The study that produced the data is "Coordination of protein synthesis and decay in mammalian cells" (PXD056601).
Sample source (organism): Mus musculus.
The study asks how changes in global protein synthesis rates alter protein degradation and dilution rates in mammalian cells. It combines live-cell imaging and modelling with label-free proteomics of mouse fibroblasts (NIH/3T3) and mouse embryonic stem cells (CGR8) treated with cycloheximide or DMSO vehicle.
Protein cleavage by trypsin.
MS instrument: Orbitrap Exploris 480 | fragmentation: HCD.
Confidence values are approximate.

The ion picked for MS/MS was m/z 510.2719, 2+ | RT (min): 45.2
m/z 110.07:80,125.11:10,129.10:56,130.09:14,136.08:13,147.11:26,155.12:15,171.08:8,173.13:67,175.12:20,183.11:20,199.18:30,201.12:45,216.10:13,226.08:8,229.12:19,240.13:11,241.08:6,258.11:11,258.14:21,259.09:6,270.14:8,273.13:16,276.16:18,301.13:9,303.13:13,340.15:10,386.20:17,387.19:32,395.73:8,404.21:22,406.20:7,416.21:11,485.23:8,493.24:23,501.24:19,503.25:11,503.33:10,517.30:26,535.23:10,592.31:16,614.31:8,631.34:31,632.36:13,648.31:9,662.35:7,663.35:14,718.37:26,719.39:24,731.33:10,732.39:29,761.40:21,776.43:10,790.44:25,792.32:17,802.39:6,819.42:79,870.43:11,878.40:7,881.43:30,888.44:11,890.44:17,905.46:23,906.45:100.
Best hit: LSSTNLQEK
Confidence: secure, 99%
Other contenders: none found
PTMs: none
Error: -0.2 ppm
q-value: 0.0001
What each peak is: 147.11: y(1), 276.16: y(2), 404.21: y(3), 517.30: y(4), 631.34: y(5), 732.39: y(6), 819.42: y(7), 906.45: y(8), 201.12: b(2), 503.25: b(5), 129.10: y(1)-H2O, 130.09: y(1)-NH3, 258.14: y(2)-H2O, 386.20: y(3)-H2O, 387.19: y(3)-NH3, 614.31: y(5)-NH3, 802.39: y(7)-NH3, 888.44: y(8)-H2O, 183.11: b(2)-H2O, 270.14: b(3)-H2O, 485.23: b(5)-H2O, 173.13: a(2), 216.10: internal TN, 258.11: internal QE, 303.13: internal STN, 416.21: internal STNL